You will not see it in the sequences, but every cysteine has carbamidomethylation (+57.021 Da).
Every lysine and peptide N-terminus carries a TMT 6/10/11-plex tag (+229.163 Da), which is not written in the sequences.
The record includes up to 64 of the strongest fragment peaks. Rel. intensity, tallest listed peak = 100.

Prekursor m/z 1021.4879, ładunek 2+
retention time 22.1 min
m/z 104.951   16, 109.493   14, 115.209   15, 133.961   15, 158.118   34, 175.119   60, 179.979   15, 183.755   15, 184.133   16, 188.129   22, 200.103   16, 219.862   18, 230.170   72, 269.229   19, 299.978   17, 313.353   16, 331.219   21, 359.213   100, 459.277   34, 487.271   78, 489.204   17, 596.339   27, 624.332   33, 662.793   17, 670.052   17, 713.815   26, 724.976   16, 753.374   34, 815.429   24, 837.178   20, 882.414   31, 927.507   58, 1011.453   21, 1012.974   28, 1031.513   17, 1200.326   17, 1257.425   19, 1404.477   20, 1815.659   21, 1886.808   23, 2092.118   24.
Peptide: EQHEEESEAQAELQR (confidence 0.99)
Modified residues: only the fixed ones
Formula: C80[13C]4H133N24[15N]O34
Monoisotopic mass: 2040.9551 Da
Precursor mass error: +3.0 ppm
Share of listed intensity explained: 55%
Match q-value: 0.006
From protein: Myosin-7B (Myh7b, A2AQP0)
Protein positions: 1352-1366
Organism: Mus musculus
Measured neutral mass: 2040.961 Da
Order not shown by the fragments: S7-E8, A9-Q10, A11-Q14
Annotation: 359.213 (b1); 487.271 (b2); 230.170 (cleaved tag); 175.119 (y1); 459.277 (a2); 753.374 (b4); 624.332 (b3); 882.414 (b5); 1012.974 (p-NH3(2+)); 596.339 (a3); 713.815 (b10(2+)); 815.429 (y7); 331.219 (a1); 1011.453 (b6); 1031.513 (y9); 200.103 (internal-AQ)

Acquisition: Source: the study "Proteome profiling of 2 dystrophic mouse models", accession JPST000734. The sample was sourced from Mus musculus. Recorded for this sample: strain: C57BL/6 background; material: tibialis anterior muscle; health: mixed: healthy and Duchenne muscular dystrophy models; multiplexed genotypes: wild type, mdx, mdx52 (3 mice each); fraction: IEF fraction 26. Peptides were produced with trypsin as the protease. MS/MS on Q Exactive, fragmentation by HCD.